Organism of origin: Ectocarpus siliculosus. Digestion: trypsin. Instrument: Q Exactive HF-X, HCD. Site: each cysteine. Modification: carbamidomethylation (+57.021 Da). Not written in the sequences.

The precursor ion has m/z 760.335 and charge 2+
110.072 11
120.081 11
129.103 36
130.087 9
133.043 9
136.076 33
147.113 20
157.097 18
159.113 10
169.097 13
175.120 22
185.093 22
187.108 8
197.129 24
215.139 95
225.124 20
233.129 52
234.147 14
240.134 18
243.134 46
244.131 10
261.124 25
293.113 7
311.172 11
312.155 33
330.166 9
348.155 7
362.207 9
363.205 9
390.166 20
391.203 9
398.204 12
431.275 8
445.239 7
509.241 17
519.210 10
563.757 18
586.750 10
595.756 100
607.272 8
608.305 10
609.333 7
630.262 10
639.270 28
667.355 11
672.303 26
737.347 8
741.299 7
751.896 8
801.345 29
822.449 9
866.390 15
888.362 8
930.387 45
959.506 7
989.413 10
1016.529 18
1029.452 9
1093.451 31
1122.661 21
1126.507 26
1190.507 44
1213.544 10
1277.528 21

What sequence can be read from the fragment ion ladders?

A neutral mass of 1518.655 Da follows from the precursor at m/z 760.335 with charge 2+.

y series, read from the C-terminus, starting from water plus a proton (19.018):
y1 147.113: +128.095 = K
y2 234.147: +87.034 = S
y3 362.207: +128.060 = Q
y4 509.241: +147.034 = M(+15.99)
y5 672.303: +163.062 = Y
y6 801.345: +129.042 = E
y7 930.387: +129.042 = E
y8 1093.451: +163.064 = Y
y9 1190.507: +97.056 = P
y10 1277.528: +87.021 = S
Final y -> MH+: 242.13 = a gap that may be E + L/I, or K + N (this step gives no order)

In the b series, reading runs from the N-terminus and begins at a proton (1.007):
b2 243.134: +242.127 = a gap that may be E + L/I, or K + N (this step gives no order)
b3 330.166: +87.032 = S

From these steps alone: (242.127 Da)SPYEEYM(+15.99)QSK.

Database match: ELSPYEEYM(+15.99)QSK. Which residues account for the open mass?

EL accounts for the 242.127 gap (calc. 242.127).
Whole peptide: calculated 1518.655 Da, measured 1518.655.

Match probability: 99%
Peak annotations:
  129.103 y1-H2O
  130.087 y1-NH3
  136.076 imm. Y
  147.113 y1
  157.097 SP-CO internal
  185.093 SP internal
  215.139 a2
  225.124 b2-H2O
  233.129 PY-CO internal
  234.147 y2
  243.134 b2
  261.124 PY internal
  293.113 YE internal
  312.155 b3-H2O
  330.166 b3
  348.155 SPY internal
  362.207 y3
  390.166 PYE internal
  445.239 y4-CH4SO
  509.241 y4
  519.210 PYEE internal
  563.757 y9-CH4SO^2
  586.750 y9-H2O^2
  595.756 y9^2
  607.272 y10-CH4SO^2
  608.305 y5-CH4SO
  630.262 y10-H2O^2
  639.270 y10^2
  672.303 y5
  737.347 y6-CH4SO
  801.345 y6
  866.390 y7-CH4SO
  930.387 y7
  1029.452 y8-CH4SO
  1093.451 y8
  1126.507 y9-CH4SO
  1190.507 y9
  1213.544 y10-CH4SO
  1277.528 y10
Likely interfering peptide: SVGFIGHYLDQKR, 2+, precursor 760.40. Ions: y1 175.120, b2 187.108, b3 244.131, y3 431.275, y6 822.449, y7 959.506, y8 1016.529